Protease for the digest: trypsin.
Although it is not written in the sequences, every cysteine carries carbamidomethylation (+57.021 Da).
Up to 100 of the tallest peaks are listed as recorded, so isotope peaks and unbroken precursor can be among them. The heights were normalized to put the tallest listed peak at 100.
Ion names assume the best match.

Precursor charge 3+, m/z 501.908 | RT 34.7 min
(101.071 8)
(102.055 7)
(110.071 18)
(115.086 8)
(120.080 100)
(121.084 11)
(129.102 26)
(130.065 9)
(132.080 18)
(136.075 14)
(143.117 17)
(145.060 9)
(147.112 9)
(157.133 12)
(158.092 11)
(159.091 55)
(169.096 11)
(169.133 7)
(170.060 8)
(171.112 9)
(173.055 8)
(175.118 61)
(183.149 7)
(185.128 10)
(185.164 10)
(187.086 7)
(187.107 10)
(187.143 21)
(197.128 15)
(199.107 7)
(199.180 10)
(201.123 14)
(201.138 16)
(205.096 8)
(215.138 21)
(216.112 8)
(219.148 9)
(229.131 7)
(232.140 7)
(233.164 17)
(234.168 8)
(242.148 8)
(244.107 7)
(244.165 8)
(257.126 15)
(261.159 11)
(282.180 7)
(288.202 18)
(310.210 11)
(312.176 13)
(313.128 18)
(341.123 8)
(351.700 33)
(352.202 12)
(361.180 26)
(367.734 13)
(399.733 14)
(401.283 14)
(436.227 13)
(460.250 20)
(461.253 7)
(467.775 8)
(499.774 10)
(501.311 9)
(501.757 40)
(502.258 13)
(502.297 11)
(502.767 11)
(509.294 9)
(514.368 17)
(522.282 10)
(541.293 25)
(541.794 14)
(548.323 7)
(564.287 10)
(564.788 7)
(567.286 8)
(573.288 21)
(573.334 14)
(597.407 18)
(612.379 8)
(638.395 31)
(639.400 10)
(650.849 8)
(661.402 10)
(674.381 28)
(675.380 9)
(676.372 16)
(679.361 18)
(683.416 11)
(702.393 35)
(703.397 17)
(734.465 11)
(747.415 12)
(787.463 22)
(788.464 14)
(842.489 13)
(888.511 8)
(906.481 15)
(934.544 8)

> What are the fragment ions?
102.06 is immonium E, 110.07 is immonium H, 145.06 is a2, 158.09 is y1-NH3, 159.09 is immonium W, 173.06 is b2, 175.12 is y1, 288.20 is y2, 341.12 is b3-H2O, 367.73 is y6-CH4SO++, 399.73 is y6++, 401.28 is y3, 467.78 is y8-CH4SO++, 499.77 is y8++, 514.37 is y4, 541.29 is y9-CH4SO++, 541.79 is y9-CH4SO++ iso1, 564.29 is y9-H2O++, 564.79 is y9-H2O++ iso1, 573.29 is y9++, 597.41 is y5-CH4SO, 661.40 is y5, 734.47 is y6-CH4SO, 934.54 is y8-CH4SO

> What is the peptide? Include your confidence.
DGWM(ox)AEHM(ox)LILR, 0.99

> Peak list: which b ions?
b2.